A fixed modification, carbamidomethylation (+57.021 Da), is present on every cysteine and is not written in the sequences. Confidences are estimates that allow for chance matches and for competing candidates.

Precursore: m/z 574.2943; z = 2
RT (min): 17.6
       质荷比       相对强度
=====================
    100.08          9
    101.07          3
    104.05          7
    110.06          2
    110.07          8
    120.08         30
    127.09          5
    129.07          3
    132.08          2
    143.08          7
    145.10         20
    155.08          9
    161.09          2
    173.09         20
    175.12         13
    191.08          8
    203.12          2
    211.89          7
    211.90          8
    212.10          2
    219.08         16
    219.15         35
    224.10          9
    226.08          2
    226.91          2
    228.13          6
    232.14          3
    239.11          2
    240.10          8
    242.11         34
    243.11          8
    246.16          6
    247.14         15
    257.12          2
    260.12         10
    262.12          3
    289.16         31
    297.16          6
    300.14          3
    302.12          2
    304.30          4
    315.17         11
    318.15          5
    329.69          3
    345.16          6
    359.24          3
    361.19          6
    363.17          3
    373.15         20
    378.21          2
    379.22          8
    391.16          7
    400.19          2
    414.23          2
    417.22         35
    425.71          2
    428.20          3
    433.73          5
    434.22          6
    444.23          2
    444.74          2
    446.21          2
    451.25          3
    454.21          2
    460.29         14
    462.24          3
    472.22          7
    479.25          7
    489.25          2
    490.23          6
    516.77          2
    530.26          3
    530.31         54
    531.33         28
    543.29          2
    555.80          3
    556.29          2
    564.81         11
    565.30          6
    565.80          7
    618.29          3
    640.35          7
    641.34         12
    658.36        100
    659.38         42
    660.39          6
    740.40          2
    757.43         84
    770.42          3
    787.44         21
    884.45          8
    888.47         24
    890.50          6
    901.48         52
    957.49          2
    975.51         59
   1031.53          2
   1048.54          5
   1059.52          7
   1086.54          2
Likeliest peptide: ATSMVQLQGGR
Match confidence: fairly high
PTMs: none
Formula: C46H82N16O16S
Calculated mass: 1146.5815 Da
Mass error: -6.5 ppm
Species: Homo sapiens
Observed mass: 1146.574 Da
Order taken from the database: A1-T2
Peak identities: 175.12 y1 | 232.14 y2 | 289.16 y3 | 417.22 y4 | 530.31 y5 | 658.36 y6 | 329.69 y6^2+ | 757.43 y7 | 379.22 y7^2+ | 888.47 y8 | 444.74 y8^2+ | 975.51 y9 | 173.09 b2 | 260.12 b3 | 391.16 b4 | 490.23 b5 | 618.29 b6 | 400.19 y4-NH3 | 641.34 y6-NH3 | 740.40 y7-NH3 | 957.49 y9-H2O | 479.25 y9-H2O^2+ | 1059.52 y10-NH3 | 530.26 y10-NH3^2+ | 155.08 b2-H2O | 242.11 b3-H2O | 373.15 b4-H2O | 472.22 b5-H2O | 145.10 a2 | 363.17 a4 | 462.24 a5 | 191.08 int(SM-CO) | 219.08 int(SM) | 228.13 int(VQ) | 243.11 int(QGG) | 300.14 int(SMV-H2O) | 318.15 int(SMV) | 446.21 int(SMVQ) | 101.07 immonium Q | 104.05 immonium M
Likely co-fragmented peptide: VFNQQATLAR, 2+, precursor 574.32. Ions: 246.16 y2 | 247.14 b2 | 359.24 y3 | 361.19 b3 | 460.29 y4 | 489.25 b4 | 531.33 y5 | 787.44 y7 | 901.48 y8

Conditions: In terms of species, the sample is from Homo sapiens. The sample: strain: U2OS; material: cells; method: Q Exactive HF; fraction: F5. Spectra were acquired by HCD fragmentation.